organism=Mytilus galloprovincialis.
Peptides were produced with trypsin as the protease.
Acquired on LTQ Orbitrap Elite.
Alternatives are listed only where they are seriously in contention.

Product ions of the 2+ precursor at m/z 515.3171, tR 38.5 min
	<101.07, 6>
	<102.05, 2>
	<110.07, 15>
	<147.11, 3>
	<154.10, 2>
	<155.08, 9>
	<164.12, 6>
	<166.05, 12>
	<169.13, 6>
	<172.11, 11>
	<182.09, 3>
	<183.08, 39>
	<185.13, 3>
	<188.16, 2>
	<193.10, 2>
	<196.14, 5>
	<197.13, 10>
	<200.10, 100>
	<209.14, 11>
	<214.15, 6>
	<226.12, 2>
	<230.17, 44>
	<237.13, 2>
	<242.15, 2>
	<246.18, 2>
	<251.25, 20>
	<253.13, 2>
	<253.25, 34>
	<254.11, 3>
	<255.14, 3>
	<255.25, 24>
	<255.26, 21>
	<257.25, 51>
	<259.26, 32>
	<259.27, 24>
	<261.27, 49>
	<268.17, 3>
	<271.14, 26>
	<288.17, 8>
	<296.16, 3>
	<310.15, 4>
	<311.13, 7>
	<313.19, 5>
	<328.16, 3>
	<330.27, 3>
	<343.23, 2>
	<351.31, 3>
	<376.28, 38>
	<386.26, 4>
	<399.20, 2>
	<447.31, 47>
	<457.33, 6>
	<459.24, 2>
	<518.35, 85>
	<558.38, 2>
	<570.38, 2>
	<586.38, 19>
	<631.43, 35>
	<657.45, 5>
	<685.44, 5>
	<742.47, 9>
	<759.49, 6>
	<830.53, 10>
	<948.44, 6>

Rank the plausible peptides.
{"AQAQIAAK(tmt)": 0.99}

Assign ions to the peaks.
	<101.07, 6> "Q immonium"
	<102.05, 2> "unknown"
	<110.07, 15> "unknown"
	<147.11, 3> "unknown"
	<154.10, 2> "unknown"
	<155.08, 9> "unknown"
	<164.12, 6> "unknown"
	<166.05, 12> "unknown"
	<169.13, 6> "unknown"
	<172.11, 11> "a2"
	<182.09, 3> "b2-18"
	<183.08, 39> "b2-17"
	<185.13, 3> "int. IA"
	<188.16, 2> "unknown"
	<193.10, 2> "unknown"
	<196.14, 5> "unknown"
	<197.13, 10> "unknown"
	<200.10, 100> "b2"
	<209.14, 11> "unknown"
	<214.15, 6> "int. QI-28"
	<226.12, 2> "unknown"
	<230.17, 44> "tag ion"
	<237.13, 2> "unknown"
	<242.15, 2> "int. QI"
	<246.18, 2> "unknown"
	<251.25, 20> "unknown"
	<253.13, 2> "b3-18"
	<253.25, 34> "unknown"
	<254.11, 3> "b3-17"
	<255.14, 3> "unknown"
	<255.25, 24> "unknown"
	<255.26, 21> "unknown"
	<257.25, 51> "unknown"
	<259.26, 32> "unknown"
	<259.27, 24> "unknown"
	<261.27, 49> "unknown"
	<268.17, 3> "unknown"
	<271.14, 26> "b3"
	<288.17, 8> "unknown"
	<296.16, 3> "unknown"
	<310.15, 4> "unknown"
	<311.13, 7> "unknown"
	<313.19, 5> "int. AQI"
	<328.16, 3> "int. QAQ"
	<330.27, 3> "unknown"
	<343.23, 2> "unknown"
	<351.31, 3> "unknown"
	<376.28, 38> "y1"
	<386.26, 4> "unknown"
	<399.20, 2> "b4"
	<447.31, 47> "y2"
	<457.33, 6> "unknown"
	<459.24, 2> "unknown"
	<518.35, 85> "y3"
	<558.38, 2> "unknown"
	<570.38, 2> "unknown"
	<586.38, 19> "unknown"
	<631.43, 35> "y4"
	<657.45, 5> "unknown"
	<685.44, 5> "unknown"
	<742.47, 9> "y5-17"
	<759.49, 6> "y5"
	<830.53, 10> "y6"
	<948.44, 6> "unknown"

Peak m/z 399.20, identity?
m/z: 399.20 | Ion: b4 | Description: the first 4 residues (AQAQ), charge 1+

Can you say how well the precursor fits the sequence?
m/z calculated: 515.3163. Resulting error: +1.5 ppm.

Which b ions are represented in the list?
b2, b3 and b4.

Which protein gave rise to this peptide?
Malate dehydrogenase (MGAL_10B049307, Q3S892), residues 163 to 170.